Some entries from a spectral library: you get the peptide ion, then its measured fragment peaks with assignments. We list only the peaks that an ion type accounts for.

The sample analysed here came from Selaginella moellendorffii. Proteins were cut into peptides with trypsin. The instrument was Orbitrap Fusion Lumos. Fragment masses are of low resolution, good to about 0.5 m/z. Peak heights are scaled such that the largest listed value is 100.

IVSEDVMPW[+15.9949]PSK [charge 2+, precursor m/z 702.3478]
331.39	11	y3
515.45	11	y4-H2O
544.41	12	b5
596.49	12	y10^2
625.43	10	b6-H2O
630.50	88	y5
631.49	23	y5 13C
643.55	28	b6
693.33	60	p-H2O^2
756.58	21	b7-H2O
757.66	9	b7-H2O 13C
761.53	57	y6
762.52	18	y6 13C
774.51	42	b7
860.66	17	y7
871.64	10	b8
975.67	24	y8
1073.64	25	b9
1074.77	13	b9 13C
1104.78	18	y9
1105.75	9	y9 13C
1191.78	100	y10
1192.78	43	y10 13C
How sure: 85%
Could also be: IVSEDVM[+15.9949]PWPSK, probability 10%; IVSEDVMP[+15.9949]WPSK, probability 5%

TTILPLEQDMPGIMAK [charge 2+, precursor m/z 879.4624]
429.42	7	b4
616.58	22	y6
617.58	8	y6 13C
665.78	68	y12^2
722.08	16	y13^2
747.60	8	y7
748.59	4	y7 13C
768.74	4	b7
778.85	7	y14^2
862.75	14	y8
863.76	5	y8 13C
870.90	4	p-H2O^2
990.77	12	y9
991.78	8	y9 13C
1011.82	6	b9
1119.81	9	y10
1120.84	6	y10 13C
1124.83	6	b10-H2O
1142.85	12	b10
1143.84	10	b10 13C
1232.86	4	y11
1329.98	100	y12
1330.95	82	y12 13C
1410.04	9	b13
1411.03	8	b13 13C
1443.04	5	y13
1444.06	5	y13 13C
How sure: 99%

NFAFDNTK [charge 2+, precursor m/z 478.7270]
234.18	20	a2
262.17	22	b2
315.22	3	b3-H2O
333.23	16	b3
362.26	2	y3
462.38	2	b4-H2O
470.15	27	p-H2O^2
624.51	39	y5
625.59	14	y5 13C
695.48	100	y6
696.43	34	y6 13C
How sure: 95%